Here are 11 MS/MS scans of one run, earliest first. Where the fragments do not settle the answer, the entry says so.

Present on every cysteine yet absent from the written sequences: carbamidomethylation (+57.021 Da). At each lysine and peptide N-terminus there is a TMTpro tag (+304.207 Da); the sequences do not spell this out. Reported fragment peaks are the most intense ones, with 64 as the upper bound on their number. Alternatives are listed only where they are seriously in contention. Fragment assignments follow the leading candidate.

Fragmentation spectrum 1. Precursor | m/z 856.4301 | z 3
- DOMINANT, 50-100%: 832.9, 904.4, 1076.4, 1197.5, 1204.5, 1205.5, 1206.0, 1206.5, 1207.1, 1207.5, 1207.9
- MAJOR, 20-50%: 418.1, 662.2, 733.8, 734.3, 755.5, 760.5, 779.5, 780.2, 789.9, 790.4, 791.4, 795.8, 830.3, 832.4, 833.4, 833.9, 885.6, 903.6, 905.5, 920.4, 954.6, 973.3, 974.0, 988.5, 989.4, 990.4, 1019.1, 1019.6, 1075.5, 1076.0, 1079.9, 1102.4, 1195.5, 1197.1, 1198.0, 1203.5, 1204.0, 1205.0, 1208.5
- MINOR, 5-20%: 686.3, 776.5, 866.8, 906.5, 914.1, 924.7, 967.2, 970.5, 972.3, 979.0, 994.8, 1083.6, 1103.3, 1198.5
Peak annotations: y11²⁺ 832.9, b5 904.4, b15²⁺ 1197.5, b13²⁺ 1076.0, y6 or b8²⁺ 790.4, y9 1102.4, y3 418.1, y5 662.2, y8 988.5, y9 iso1 1103.3
Ranking:
- NCPLDKENPTQEDQDR [fair]
Measured neutral mass: 2566.268 Da

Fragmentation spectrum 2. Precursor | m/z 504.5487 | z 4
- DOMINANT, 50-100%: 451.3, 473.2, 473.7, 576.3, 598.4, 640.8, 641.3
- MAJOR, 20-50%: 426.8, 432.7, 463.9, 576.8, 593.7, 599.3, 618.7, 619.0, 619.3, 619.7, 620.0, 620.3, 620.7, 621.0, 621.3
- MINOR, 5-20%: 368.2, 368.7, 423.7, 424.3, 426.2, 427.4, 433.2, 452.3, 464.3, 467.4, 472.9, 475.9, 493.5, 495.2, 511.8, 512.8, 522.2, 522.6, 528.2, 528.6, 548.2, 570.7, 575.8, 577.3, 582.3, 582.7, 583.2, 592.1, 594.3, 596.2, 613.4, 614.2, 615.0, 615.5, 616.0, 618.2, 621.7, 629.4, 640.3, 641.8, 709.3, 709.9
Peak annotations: b6²⁺ 640.8, y2 598.4, b5²⁺ 576.3, y1 451.3, y2 iso1 599.3, y1 iso1 452.3, b4²⁺ 511.8
Ranking:
- KDLGEEHFK [firm]
Theoretical neutral mass: 2014.1669 Da | Precursor mass error: -0.6 ppm | Measured neutral mass: 2014.166 Da | Specificity: one end was not made by the enzyme

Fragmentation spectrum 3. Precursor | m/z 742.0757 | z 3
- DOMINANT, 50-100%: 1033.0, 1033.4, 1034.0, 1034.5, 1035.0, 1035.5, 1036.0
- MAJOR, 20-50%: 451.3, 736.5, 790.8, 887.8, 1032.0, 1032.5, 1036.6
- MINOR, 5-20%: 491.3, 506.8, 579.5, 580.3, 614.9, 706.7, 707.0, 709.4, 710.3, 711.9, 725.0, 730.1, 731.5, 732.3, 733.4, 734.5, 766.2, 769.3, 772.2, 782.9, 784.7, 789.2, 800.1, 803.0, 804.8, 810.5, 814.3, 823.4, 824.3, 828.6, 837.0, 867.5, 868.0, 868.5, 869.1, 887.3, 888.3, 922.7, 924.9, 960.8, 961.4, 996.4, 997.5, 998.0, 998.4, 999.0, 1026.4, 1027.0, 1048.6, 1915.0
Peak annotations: b10²⁺ 887.8, p-H2O³⁺ 736.5, y1 451.3, y9²⁺ 868.0, b2 491.3, y2 580.3, b6 996.4, y5²⁺ 614.9, y3²⁺ 506.8, b9²⁺ 823.4, y10²⁺ 924.9
Ranking:
- ADMCTLSEKEK [fair]
Measured neutral mass: 2223.205 Da

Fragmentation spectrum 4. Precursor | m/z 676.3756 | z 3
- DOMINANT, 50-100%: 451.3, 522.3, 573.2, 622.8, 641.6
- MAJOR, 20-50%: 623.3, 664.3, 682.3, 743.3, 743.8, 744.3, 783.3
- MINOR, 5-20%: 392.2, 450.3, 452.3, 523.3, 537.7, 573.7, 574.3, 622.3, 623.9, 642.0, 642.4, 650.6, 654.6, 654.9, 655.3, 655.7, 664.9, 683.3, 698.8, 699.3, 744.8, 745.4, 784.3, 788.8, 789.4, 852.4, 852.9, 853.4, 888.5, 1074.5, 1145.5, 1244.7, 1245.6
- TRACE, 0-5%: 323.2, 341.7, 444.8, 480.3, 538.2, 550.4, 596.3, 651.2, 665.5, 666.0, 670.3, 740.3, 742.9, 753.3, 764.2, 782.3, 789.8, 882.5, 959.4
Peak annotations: b9²⁺ 622.8, y1 451.3, b8²⁺ 573.2, y2 522.3, y4 783.3, y3 682.3, y3-H2O or b10-H2O²⁺ 664.3, b9 1244.7, b12²⁺ 788.8, b8 1145.5, y4 iso1 784.3, b7²⁺ 537.7, y4²⁺ 392.2, y2 iso1 523.3, b7 1074.5, y3 iso1 683.3, y1 iso1 452.3, b9 iso1 1245.6, b5 888.5, y5 882.5, b6 959.4, b6²⁺ 480.3, b11²⁺ 753.3, y3²⁺ 341.7
Ranking:
- LQDNIADAVTCAK [firm]
Theoretical neutral mass: 2026.1014 Da | Precursor mass error: +1.7 ppm | Organism: Macaca mulatta | Measured neutral mass: 2026.105 Da | Specificity: one end was not made by the enzyme

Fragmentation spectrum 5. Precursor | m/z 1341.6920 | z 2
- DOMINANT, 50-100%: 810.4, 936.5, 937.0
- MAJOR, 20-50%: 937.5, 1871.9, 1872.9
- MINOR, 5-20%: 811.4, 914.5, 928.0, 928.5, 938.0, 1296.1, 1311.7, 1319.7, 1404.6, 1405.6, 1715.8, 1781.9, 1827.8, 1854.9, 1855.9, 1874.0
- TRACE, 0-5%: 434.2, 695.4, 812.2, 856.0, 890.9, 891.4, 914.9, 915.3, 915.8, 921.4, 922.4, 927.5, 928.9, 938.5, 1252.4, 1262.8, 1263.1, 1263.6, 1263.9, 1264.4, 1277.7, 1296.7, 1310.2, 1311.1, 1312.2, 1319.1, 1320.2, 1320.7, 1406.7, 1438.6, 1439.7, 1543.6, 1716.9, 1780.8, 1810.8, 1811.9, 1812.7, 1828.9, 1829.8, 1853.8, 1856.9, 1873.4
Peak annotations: y16²⁺ 937.0, b4 810.4, y16 1871.9, y16 iso1 1872.9, b4 iso1 811.4, y16-NH3 1854.9, y12 1404.6, y16-NH3 iso1 1855.9, y12 iso1 1405.6, y16-H2O 1853.8, y4 434.2, y8 921.4, b3 695.4, y13-NH3 1543.6, b8 1277.7, y8 iso1 922.4
Ranking:
- LNYDPTIRPICLPCTEGTTR with an M+1 precursor [good]
Theoretical neutral mass: 2680.3637 Da | Measured neutral mass: 2681.369 Da (M+1 peak)

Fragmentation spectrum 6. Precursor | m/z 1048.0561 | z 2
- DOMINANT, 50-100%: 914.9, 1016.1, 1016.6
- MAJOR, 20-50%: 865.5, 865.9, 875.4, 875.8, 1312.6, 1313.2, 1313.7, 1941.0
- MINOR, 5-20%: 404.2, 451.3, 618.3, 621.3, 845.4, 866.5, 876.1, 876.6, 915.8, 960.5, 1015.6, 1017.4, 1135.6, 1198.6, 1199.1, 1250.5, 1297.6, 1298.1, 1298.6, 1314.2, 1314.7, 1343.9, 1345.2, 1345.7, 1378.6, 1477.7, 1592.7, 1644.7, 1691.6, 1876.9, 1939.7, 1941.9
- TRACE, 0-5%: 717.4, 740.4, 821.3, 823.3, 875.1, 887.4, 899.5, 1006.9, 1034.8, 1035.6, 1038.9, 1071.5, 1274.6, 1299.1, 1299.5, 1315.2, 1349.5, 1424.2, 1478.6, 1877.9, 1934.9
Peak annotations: b6 960.5, b3 618.3, y7 1135.6, y10 1477.7, y1 451.3, b12 1644.7, y9 1378.6, y12 1691.6, y8 1250.5, y11 1592.7, b1 404.2, b5 845.4, p-H2O²⁺ 1038.9, b4 717.4, y4 740.4, y5 887.4, y10 iso1 1478.6
Ranking:
- VVDVQDTFM(+15.99)SAMK [firm]
Theoretical neutral mass: 2094.0986 Da | Precursor mass error: -0.5 ppm | Measured neutral mass: 2094.098 Da | Specificity: one end was not made by the enzyme

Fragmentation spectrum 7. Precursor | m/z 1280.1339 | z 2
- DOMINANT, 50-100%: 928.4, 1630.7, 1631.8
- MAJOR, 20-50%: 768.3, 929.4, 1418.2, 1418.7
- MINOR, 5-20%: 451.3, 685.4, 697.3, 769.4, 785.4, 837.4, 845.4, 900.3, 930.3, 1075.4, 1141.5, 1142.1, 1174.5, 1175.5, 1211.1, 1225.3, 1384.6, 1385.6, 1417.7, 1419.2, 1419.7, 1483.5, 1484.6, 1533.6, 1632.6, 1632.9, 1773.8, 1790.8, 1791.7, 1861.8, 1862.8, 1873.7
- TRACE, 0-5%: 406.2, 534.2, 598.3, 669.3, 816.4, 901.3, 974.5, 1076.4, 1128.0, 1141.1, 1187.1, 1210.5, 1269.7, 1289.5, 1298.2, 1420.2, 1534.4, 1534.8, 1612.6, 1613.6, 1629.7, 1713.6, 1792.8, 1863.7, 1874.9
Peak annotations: y11 1630.7, y11 iso1 1631.8, b5 928.4, b5 iso1 929.4, y9-H2O 1418.7, b4 768.3, y7 1174.5, y12 1790.8, y12 iso1 1791.7, a5 900.3, b3 697.3, b9 1384.6, y6 1075.4, y10 1533.6, y13 1861.8, y4 845.4, y13 iso1 1862.8, b9 iso1 1385.6, b4 iso1 769.4, b10 1483.5, y12-NH3 1773.8, y1 451.3, y7 iso1 1175.5, y3 685.4, b13 1873.7, y6 iso1 1076.4, y8 1289.5, a3 669.3, b2 534.2, y2 598.3, y5 974.5, b8 1269.7, b1 406.2, y10 iso1 1534.4
Ranking:
- TQYACPPFDVTECSFK with an M+1 precursor [firm]
Theoretical neutral mass: 2557.2478 Da | Measured neutral mass: 2558.253 Da (M+1 peak)

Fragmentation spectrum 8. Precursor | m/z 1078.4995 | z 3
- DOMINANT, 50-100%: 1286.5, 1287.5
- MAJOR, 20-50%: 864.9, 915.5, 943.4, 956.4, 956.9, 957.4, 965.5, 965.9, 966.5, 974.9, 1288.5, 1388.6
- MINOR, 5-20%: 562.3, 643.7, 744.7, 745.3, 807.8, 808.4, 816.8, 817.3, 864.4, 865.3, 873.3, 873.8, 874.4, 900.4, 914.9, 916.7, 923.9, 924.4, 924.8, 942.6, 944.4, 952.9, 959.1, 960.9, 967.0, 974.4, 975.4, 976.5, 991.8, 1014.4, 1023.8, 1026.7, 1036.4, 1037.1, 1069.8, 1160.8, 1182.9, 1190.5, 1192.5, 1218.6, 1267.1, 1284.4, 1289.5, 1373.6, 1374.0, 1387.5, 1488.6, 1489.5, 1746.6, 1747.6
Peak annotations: y21²⁺ 1287.5, y10 1286.5, b14²⁺ 974.9, b14-H2O²⁺ 965.5, b5-NH3 943.4, b13-H2O²⁺ 914.9, y12 or b9 1488.6, y11 1387.5, b13²⁺ 924.4, y10²⁺ 643.7, b11²⁺ 817.3, y12²⁺ or b9²⁺ 744.7, y15²⁺ or b12²⁺ 873.3, b8 1373.6, b5-NH3 iso1 944.4, b12-H2O²⁺ or y15-H2O²⁺ 864.4, b23³⁺ 1023.8, b6²⁺ 562.3, b7-H2O 1192.5, b5-H2O 942.6, b19²⁺ 1267.1
Ranking:
- NLQHYYSYDGSLTTPPCTENVHWF [fair]
Measured neutral mass: 3232.477 Da

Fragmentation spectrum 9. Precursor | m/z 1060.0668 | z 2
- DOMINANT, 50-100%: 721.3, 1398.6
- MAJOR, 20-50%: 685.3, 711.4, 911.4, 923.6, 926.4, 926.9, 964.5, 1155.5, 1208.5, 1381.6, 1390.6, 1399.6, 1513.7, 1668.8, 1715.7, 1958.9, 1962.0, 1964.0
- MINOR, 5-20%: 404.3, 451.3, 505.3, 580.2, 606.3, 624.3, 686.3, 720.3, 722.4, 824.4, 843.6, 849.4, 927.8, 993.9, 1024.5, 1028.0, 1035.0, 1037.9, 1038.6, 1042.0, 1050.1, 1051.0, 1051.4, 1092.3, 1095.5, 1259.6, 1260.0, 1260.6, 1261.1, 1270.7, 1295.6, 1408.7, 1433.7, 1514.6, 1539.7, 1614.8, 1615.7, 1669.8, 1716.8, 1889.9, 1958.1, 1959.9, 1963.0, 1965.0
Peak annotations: y9 1398.6, b4 721.3, y12 1715.7, y3 711.4, y10 1513.7, y7 1155.5, b8 1208.5, b6 964.5, b12 1668.8, y5 911.4, y9 iso1 1399.6, b10-H2O 1390.6, y9-NH3 1381.6, y1 451.3, y4 824.4, y10 iso1 1514.6, b10 1408.7, b1 404.3, p-H2O²⁺ 1051.0, b9 1295.6, y12 iso1 1716.8, y6 1024.5, b4 iso1 722.4, b3 606.3, y8 1270.7, b11 1539.7, b5 849.4, b7 1095.5, y2 580.2, b12 iso1 1669.8, y11 1614.8, b2 505.3, y11 iso1 1615.7
Ranking:
- VTTN(+0.98)QDMLSIMEK [fair]
- VTTNQ(+0.98)DMLSIMEK [speculative]
The doubt is over which residue is modified.
Measured neutral mass: 2118.119 Da

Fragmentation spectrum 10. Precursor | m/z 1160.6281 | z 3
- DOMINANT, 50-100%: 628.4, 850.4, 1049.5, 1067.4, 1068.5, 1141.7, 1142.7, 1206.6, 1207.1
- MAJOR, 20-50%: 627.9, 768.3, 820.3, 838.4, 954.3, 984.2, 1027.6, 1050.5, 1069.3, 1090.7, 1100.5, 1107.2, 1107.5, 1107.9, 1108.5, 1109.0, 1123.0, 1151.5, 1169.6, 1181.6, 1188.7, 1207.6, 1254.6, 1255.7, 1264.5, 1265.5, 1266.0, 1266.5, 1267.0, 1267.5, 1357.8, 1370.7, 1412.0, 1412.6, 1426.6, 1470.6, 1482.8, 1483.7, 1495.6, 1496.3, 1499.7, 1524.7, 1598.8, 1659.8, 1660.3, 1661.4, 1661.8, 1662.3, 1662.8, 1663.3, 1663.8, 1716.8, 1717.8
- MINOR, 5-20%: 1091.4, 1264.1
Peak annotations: none made
Ranking: no confident match
Measured neutral mass: 3478.862 Da

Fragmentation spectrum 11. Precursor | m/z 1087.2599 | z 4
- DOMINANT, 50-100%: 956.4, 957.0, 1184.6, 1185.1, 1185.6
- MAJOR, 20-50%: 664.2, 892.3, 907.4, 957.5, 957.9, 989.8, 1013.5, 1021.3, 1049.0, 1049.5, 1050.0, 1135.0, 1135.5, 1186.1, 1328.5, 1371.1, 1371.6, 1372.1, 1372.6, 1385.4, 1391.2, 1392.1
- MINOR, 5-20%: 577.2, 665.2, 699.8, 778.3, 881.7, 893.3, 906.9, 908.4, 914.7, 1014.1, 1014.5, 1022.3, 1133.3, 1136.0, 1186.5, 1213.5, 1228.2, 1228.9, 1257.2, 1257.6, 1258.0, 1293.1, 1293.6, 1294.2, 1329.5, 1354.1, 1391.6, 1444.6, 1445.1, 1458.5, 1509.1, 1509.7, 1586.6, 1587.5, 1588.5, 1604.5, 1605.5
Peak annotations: b19²⁺ 1184.6, b14²⁺ 956.4, b23²⁺ 1371.1, b16²⁺ 1049.5, b18²⁺ 1135.5, b15²⁺ 1013.5, y7 892.3, y8 1021.3, y10 1328.5, y5 664.2, y10 iso1 1329.5, y12 iso1 1605.5, y6 778.3, y4 577.2, b20²⁺ 1213.5, b24²⁺ 1445.1, y7 iso1 893.3, y12 1604.5, b25²⁺ 1509.7, b21²⁺ 1293.1, b13²⁺ 906.9, y12-NH3 1587.5, b9-NH3 1257.6, y12-NH3 iso1 1588.5, y12-H2O 1586.6, y8 iso1 1022.3
Ranking:
- LSLQNTAEIQHCLVNAGDVGCGVFECFENNSCEIR with an M+1 precursor [tentative]
- LSLQNTAEIQHCLVNAGDVGCGVFECFEN(+0.98)NSCEIR [speculative]
The extra dalton could be deamidation or an isotope peak.
Measured neutral mass: 4345.010 Da (M+1 peak)

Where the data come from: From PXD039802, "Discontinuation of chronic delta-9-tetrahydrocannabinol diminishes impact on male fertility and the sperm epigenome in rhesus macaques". The material is from Macaca mulatta. Sample conditions: run type: fraction series; material: seminal fluid; mixed conditions: pre-THC, moderate THC, heavy THC and post-discontinuation samples plus pooled reference. Digestion enzyme: trypsin. Analysis was carried out on Orbitrap Fusion. MS2 resolution: low (0.5 m/z tolerance).